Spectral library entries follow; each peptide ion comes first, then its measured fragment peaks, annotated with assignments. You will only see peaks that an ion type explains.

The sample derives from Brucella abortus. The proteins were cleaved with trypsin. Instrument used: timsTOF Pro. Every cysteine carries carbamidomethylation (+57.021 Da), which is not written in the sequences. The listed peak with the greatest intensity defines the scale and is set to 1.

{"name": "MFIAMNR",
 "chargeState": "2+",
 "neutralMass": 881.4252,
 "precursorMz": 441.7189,
 "mz_array": [251.125,279.113,491.237,587.302,604.326,751.394],
 "intensity_array": [0.07,0.07,0.37,0.03,1.00,0.46],
 "annotation": ["a2","b2","y4","y5-NH3","y5","y6"]}
Probability: 0.95

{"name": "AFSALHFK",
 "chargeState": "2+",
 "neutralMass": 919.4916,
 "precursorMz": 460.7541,
 "mz_array": [272.160,285.138,294.182,322.192,409.222,431.243,544.324,609.321,684.390,702.394,849.469],
 "intensity_array": [0.05,0.06,0.16,0.07,0.12,0.11,0.10,0.04,0.02,1.00,0.17],
 "annotation": ["internal SAL","internal HF","y2","internal ALH","internal SALH","y3","y4","b6-H2O","y6-H2O","y6","y7"]}
Probability: 0.99